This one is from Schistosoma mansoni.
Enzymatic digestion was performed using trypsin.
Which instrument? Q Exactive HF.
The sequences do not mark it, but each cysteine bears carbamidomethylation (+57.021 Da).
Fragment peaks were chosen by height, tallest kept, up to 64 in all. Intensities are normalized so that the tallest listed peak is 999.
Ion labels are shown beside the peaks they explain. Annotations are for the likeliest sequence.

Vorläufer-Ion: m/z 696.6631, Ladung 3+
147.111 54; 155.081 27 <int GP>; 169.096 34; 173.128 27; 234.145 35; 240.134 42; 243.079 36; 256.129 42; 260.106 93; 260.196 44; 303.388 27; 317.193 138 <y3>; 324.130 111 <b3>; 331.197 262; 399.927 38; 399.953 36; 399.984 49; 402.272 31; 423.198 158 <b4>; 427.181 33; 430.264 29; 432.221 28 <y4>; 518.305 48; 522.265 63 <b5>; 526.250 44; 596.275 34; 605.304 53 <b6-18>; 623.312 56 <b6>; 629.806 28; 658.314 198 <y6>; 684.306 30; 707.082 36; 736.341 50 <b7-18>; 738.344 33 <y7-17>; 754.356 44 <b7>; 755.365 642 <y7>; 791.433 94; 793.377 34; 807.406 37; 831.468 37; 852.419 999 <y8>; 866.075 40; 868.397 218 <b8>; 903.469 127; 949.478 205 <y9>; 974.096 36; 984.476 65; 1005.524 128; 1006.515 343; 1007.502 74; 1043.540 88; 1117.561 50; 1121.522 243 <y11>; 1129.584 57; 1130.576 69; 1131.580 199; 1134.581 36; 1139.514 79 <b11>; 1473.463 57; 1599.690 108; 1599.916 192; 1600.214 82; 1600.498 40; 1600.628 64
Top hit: GEHVVTMNVDGPPPPEDAAR
Assignment confidence: 99%
Chemical formula: C88H138N26O31S
Error: -3.2 ppm
Share of listed intensity explained: 51%
Protein: Sm protein B (G4VKW3)
Residues: 75-94
Observed mass: 2086.967 Da